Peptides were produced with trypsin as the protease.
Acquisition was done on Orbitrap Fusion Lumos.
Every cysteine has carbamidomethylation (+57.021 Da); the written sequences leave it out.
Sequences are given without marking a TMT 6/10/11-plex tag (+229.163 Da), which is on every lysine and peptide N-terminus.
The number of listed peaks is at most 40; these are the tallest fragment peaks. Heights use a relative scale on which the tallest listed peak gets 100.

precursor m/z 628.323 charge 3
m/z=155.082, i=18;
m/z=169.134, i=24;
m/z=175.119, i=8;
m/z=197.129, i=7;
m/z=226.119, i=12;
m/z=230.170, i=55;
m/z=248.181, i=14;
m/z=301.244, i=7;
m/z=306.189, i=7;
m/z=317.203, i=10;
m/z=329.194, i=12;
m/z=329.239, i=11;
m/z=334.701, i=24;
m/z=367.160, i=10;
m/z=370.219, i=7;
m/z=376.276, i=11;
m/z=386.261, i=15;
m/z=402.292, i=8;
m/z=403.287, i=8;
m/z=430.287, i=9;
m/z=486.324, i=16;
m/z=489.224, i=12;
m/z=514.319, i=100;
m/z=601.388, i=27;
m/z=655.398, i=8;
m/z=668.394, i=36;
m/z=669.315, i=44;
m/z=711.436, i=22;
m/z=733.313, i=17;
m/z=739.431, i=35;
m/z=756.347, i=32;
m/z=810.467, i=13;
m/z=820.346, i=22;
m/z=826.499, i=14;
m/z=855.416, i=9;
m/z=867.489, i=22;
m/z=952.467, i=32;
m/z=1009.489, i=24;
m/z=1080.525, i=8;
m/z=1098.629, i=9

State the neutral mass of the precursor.
The value is 1881.947 Da, the product of (m/z − 1.00728) and 3.

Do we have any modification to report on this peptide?
Yes, the following: oxidation on M13.

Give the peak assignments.
175.119 y1+ +R | 329.194 y3+ +PG | 489.224 y4+ +C | 733.313 y6+ +PM(ox) | 367.160 y6++ | 820.346 y7+ +S | 329.239 b1+ +V | 386.261 b2+ +G | 514.319 b3+ +Q | 668.394 b5+ +PG | 739.431 b6+ +A | 810.467 b7+ +A | 867.489 b8+ +G | 669.315 y6-CH4SO+ | 756.347 y7-CH4SO+ | 855.416 y8-CH4SO+ | 952.467 y9-CH4SO+ | 1009.489 y10-CH4SO+ | 1080.525 y11-CH4SO+ | 301.244 a1+ | 486.324 a3+ | 711.436 a6+ | 155.082 internal-PG | 169.134 internal-PV-CO | 197.129 internal-PV | 226.119 internal-QP | 230.170 tag ion

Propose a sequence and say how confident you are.
1. VGQPGAAGPVSPM(ox)CPGR: 99%

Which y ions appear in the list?
y1, y3, y4, y6 and y7.

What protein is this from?
Alpha-2-HS-glycoprotein (Ahsg, P29699), residues 323 to 339.